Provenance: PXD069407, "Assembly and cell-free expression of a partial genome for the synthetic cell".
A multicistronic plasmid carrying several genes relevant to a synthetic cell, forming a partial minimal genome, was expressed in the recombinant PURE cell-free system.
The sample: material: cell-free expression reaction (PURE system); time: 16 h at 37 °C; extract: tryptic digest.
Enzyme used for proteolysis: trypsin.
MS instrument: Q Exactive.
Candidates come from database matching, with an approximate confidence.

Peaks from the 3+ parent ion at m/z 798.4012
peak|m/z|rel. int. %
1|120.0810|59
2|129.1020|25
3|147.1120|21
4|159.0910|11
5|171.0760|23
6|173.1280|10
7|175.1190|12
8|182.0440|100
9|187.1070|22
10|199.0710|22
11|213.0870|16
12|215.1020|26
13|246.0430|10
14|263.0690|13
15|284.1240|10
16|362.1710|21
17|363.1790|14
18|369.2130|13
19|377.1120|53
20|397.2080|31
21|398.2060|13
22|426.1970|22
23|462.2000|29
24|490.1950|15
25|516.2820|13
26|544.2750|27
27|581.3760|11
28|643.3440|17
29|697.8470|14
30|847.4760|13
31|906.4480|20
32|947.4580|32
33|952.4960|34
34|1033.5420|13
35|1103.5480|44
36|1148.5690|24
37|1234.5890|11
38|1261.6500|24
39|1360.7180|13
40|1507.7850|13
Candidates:
* DM(ox)GGLPDALFVIDADHEHIAIK [99%]
Modified residues: oxidation on M2
Formula: C106H165N27O34S
Precursor error: +3.5 ppm
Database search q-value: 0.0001
Precursor neutral mass: 2392.182 Da
Fragment assignments: y1+ = 147.1120, y5+ = 581.3760, y7+ = 847.4760, y9+ = 1033.5420, y10+ = 1148.5690, y11+ = 1261.6500, y12+ = 1360.7180, y13+ = 1507.7850, y17++ = 952.4960, b2+ = 263.0690, b4+ = 377.1120, b5+ = 490.1950, y1-H2O+ = 129.1020, b2-CH4SO+ = 199.0710, b5-CH4SO+ = 426.1970, a5+ = 462.2000, internal PDA = 284.1240, internal LPDA = 397.2080, internal PDALF = 544.2750, internal PDALFV = 643.3440, Imm-F = 120.0810
Probably co-isolated: DVFMGVDELQVGMR/2 at m/z 798.38, with y1+ = 175.1190, b2+ = 215.1020, b3+ = 362.1710, y3+ = 363.1790, y8+ = 947.4580, y10+ = 1103.5480, y11+ = 1234.5890